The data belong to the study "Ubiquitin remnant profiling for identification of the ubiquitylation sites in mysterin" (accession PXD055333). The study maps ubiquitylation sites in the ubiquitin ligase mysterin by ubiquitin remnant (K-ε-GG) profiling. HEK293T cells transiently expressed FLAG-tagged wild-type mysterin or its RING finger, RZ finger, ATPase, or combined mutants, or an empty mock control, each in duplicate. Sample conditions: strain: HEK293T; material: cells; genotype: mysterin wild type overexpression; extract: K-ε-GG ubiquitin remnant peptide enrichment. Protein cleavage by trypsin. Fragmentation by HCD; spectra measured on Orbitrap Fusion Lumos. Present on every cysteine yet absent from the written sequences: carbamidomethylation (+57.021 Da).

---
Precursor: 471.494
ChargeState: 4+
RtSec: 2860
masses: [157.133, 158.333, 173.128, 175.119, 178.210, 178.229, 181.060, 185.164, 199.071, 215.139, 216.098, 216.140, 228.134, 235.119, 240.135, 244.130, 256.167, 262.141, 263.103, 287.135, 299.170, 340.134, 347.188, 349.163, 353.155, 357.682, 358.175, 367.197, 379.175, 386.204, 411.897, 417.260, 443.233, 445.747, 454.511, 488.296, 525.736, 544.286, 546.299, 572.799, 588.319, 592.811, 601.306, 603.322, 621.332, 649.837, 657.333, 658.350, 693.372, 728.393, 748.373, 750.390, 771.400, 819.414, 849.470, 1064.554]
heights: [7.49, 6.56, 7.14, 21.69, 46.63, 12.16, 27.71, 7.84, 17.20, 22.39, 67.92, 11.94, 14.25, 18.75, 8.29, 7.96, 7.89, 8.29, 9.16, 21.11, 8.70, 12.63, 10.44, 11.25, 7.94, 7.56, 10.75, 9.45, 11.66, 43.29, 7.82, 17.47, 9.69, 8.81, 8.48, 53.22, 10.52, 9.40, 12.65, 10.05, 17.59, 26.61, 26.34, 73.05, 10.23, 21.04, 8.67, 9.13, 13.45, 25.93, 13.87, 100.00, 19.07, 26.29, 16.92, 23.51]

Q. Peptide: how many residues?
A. 16 residues long.

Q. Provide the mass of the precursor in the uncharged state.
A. Multiplying (m/z − 1.00728) by 4 gives a neutral mass of 1881.947 Da.

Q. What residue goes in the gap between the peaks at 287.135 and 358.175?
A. The step is 71.040; alanine (A) has residue mass 71.037 and matches it.

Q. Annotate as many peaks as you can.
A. 175.12 [y1], 417.26 [y2], 488.30 [y3], 603.32 [y4], 750.39 [y5], 849.47 [y6], 1064.55 [y8], 601.31 [y9++], 649.84 [y10++], 216.10 [b2], 287.14 [b3], 358.18 [b4], 819.41 [b8], 199.07 [b2-NH3], 228.13 [internal LN], 235.12 [internal PH], 256.17 [internal AAL], 263.10 [internal FD], 349.16 [internal NPH]

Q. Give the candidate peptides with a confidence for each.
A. SQAALNPHNTVFDAK(gg)R (0.99)

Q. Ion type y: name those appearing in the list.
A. y1, y2, y3, y4, y5, y6, y8, y9 and y10.

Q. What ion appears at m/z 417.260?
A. m/z 417.260 is labelled y2, which refers to the last 2 residues (KR), charge 1+.

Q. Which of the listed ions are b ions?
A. b2, b3, b4 and b8.